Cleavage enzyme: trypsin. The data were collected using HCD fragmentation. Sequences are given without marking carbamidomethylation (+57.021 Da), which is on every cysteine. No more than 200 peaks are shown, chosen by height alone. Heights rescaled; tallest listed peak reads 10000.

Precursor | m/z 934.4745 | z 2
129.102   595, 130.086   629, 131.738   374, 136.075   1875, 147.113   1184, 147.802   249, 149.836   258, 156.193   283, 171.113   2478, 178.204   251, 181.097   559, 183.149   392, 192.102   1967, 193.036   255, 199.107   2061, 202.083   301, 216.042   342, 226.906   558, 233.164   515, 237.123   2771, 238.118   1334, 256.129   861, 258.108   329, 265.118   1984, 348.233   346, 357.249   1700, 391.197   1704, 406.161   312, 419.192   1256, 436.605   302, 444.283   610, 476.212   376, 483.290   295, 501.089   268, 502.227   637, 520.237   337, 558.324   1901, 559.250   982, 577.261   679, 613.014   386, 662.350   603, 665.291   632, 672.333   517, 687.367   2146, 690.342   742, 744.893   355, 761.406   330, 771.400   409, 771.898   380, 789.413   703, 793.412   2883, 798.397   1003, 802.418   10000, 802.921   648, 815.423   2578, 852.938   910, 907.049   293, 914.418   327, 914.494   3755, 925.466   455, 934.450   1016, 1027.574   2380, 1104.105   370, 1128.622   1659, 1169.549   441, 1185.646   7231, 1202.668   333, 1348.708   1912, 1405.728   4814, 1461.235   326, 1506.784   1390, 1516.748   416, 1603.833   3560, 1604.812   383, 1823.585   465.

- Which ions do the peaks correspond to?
  y1 = 147.113, y3 = 357.249, y4 = 444.283, y6 = 558.324, y7 = 687.367, y8 = 815.423, y9 = 914.494, y10 = 1027.574, y11 = 1128.622, y12 = 1185.646, y13 = 1348.708, y14 = 1405.728, y15 = 1506.784, y16 = 1603.833, y16++ = 802.418, y17++ = 852.938, b2 = 265.118, b5 = 520.237, y1-H2O = 129.102, y1-NH3 = 130.086, y5-H2O = 483.290, y8-NH3 = 798.397, y15-H2O++ = 744.893, y16-H2O++ = 793.412, b5-H2O = 502.227, b6-H2O = 665.291, a2 = 237.123, precursor-H2O++ = 925.466, internal TP-CO = 171.113, internal TP-H2O = 181.097, internal TP = 199.107, internal GGS = 202.083, internal PTG-H2O = 238.118, internal PTG = 256.129, internal QE = 258.108, internal PTGY = 419.192, internal PTGYG = 476.212, internal PTGYGT = 577.261, immonium Y = 136.075, y16++ iso1 = 802.921

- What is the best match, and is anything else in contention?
  YTPTGYGTLVQEGGSPIK
Reliability: 0.99

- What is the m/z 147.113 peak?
  The peak at m/z 147.113 is assigned to y1, which represents the last residue (K), charge 1+.

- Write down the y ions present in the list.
  y1, y3, y4, y6, y7, y8, y9, y10, y11, y12, y13, y14, y15, y16 and y17.

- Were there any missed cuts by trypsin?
  Missed cleavages: none.